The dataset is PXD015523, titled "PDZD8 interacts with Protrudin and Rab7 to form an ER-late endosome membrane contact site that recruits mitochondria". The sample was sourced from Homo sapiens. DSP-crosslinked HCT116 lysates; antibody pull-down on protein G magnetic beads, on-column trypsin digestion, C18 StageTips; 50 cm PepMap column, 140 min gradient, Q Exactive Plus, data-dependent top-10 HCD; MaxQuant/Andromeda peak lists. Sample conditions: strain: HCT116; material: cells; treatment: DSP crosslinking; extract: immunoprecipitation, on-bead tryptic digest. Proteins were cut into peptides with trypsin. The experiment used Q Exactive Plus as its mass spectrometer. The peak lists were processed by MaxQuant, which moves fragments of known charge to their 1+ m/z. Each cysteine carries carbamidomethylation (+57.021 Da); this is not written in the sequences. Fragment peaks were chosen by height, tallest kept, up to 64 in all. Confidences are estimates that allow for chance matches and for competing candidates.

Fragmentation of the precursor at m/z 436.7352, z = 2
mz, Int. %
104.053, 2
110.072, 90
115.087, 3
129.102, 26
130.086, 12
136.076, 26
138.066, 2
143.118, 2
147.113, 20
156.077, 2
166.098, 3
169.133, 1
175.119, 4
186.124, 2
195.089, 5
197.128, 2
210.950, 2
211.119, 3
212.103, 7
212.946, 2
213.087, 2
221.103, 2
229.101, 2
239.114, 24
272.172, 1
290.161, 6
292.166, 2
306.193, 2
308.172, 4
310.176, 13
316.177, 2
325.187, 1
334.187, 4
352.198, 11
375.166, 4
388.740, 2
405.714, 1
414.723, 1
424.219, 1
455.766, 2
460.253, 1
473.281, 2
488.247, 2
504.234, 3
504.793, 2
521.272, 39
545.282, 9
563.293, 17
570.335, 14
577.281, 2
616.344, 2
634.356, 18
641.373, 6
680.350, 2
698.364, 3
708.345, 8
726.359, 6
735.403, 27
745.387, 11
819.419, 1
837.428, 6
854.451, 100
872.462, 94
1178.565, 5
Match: HTLPNYK
Confidence in the match: almost certain, 99%
Also possible: -
Mods: none | Chemical formula: C40H61N11O11 | Calculated mass: 871.4552 Da | Bonds covered: 6 of 6 | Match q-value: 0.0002 | Order taken from the database: none
Interpreted peaks: y1 +K at 147.11 | y2 +Y at 310.18 | y3 +N at 424.22 | y4 +P at 521.27 | y5 +L at 634.36 | y6 +T at 735.40 | b2 +HT at 239.11 | b3 +L at 352.20 | b5 +PN at 563.29 | b6 +Y at 726.36 | y1-H2O at 129.10 | y1-NH3 at 130.09 | y2-H2O at 292.17 | b2-H2O at 221.10 | b3-H2O at 334.19 | b5-H2O at 545.28 | b6-H2O at 708.35 | a2 at 211.12 | a6 at 698.36 | precursor at 872.46 | internal PN at 212.10 | internal LPN at 325.19 | internal PNY at 375.17 | internal LPNY at 488.25 | immonium H at 110.07 | immonium Y at 136.08